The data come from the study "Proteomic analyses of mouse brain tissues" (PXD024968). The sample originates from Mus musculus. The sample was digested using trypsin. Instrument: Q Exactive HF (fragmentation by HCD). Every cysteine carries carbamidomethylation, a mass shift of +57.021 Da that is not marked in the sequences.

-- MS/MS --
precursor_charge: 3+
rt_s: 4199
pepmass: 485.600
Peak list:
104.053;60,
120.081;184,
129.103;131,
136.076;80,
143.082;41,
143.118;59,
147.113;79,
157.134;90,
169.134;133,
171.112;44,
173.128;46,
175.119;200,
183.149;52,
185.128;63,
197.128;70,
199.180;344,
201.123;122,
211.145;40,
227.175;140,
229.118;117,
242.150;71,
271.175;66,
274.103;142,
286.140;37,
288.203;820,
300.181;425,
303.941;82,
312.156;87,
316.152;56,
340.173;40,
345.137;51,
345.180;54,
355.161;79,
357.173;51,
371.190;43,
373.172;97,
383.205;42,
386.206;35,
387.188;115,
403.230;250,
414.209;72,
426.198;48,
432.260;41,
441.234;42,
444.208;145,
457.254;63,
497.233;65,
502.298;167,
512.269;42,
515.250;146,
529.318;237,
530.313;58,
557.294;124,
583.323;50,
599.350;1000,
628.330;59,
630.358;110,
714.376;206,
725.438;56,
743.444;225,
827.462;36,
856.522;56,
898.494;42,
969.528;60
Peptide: ISDAVAALDPVDLR, confident, 99%
Modified residues: none
Monoisotopic mass: 1453.7777 Da
Matched intensity: 62%
Cleavages seen: 12 of 13
From protein: Myomesin 2 (Myom2, Q14BI5)
Marked peaks: 143.082 internal-AA; 143.118 internal-AV-CO; 157.134 internal-AL-CO; 169.134 internal-PV-CO; 171.112 internal-AV; 173.128 a2; 175.119 y1; 185.128 internal-AL; 197.128 internal-PV; 201.123 b2; 229.118 internal-LD; 242.150 internal-AVA; 271.175 y2-NH3; 274.103 internal-SDA; 286.140 internal-DAV; 288.203 y2; 300.181 y5++; 312.156 internal-DPV; 316.152 b3; 371.190 internal-AALD; 373.172 internal-SDAV; 386.206 y3-NH3; 387.188 b4; 403.230 y3; 502.298 y4; 557.294 b6; 599.350 y5; 628.330 b7; 714.376 y6; 827.462 y7; 898.494 y8; 969.528 y9